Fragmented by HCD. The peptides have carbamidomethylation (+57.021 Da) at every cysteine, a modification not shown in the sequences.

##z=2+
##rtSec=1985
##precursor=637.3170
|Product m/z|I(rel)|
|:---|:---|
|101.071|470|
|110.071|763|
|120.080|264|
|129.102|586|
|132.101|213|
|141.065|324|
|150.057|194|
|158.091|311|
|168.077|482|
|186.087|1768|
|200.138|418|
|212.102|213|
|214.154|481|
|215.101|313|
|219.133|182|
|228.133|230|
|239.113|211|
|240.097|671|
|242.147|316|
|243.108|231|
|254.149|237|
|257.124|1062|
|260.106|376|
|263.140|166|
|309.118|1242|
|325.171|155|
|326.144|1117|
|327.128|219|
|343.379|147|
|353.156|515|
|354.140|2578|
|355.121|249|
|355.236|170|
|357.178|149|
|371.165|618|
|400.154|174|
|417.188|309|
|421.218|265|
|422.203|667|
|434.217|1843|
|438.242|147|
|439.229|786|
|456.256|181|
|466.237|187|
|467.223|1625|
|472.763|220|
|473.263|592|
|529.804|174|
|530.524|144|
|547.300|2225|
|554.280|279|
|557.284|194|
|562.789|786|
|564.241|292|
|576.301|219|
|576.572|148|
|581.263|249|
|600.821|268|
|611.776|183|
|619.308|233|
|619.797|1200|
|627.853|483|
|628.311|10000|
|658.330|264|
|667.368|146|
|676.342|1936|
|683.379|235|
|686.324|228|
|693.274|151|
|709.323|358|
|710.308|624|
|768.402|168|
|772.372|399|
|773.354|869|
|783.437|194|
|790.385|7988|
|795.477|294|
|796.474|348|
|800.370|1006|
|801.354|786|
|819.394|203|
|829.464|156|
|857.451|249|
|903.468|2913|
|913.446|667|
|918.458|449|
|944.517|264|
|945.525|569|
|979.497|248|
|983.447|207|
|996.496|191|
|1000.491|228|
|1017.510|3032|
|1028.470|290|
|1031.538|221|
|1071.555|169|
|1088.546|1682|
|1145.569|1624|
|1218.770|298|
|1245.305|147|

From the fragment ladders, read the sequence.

The precursor is at m/z 637.3170, its charge is 2+, and its neutral mass is 1272.619 Da.

The y ladder begins at 19.018 (water plus a proton) and is read from the C-terminus:
y1 150.057: +131.039 = M
y3 434.217: +284.160 = possibly Q + R (order not shown)
y4 547.300: +113.083 = L/I
y5 676.342: +129.042 = E
y6 790.385: +114.043 = N
y7 903.468: +113.083 = L/I
y8 1017.510: +114.042 = N
y9 1088.546: +71.036 = A
y10 1145.569: +57.023 = G
How far from the last y ion to MH+? 128.06 = Q

Start at 1.007 (a proton) and follow the b series from the N-terminus:
b2 186.087: +185.080 = possibly A + N, or G + Q (order not shown)
b3 257.124: +71.037 = A
b4 371.165: +114.041 = N

The steps fix QGANLNEL<284.160>M, where a mass stands for residues that they leave open. Read L as L or I.

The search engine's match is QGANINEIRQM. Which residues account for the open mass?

The gap of 284.160 is RQ, calculated 284.160.
Whole peptide: calculated 1272.624 Da, measured 1272.619.

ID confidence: secure
Explained peaks: 628.311 precursor-H2O^2, 790.385 y6, 1017.510 y8, 903.468 y7, 354.140 b4-NH3, 547.300 y4, 676.342 y5, 434.217 y3, 186.087 b2, 1088.546 y9, 467.223 b5-NH3, 1145.569 y10, 257.124 b3, 773.354 y6-NH3, 562.789 b10^2, 240.097 b3-NH3, 710.308 b7-NH3, 371.165 b4, 353.156 b4-H2O, 168.077 b2-H2O, 101.071 a1, 200.138 int NI-CO, 772.372 y6-H2O, 260.106 y2-H2O, 709.323 b7-H2O, 158.091 a2, 417.188 y3-NH3, 554.280 b10-NH3^2, 658.330 y5-H2O, 581.263 b6-NH3, 979.497 b9-NH3, 243.108 int GAN, 228.133 int NI, 1000.491 y8-NH3, 239.113 b3-H2O, 150.057 y1, 466.237 b5-H2O, 357.178 int INE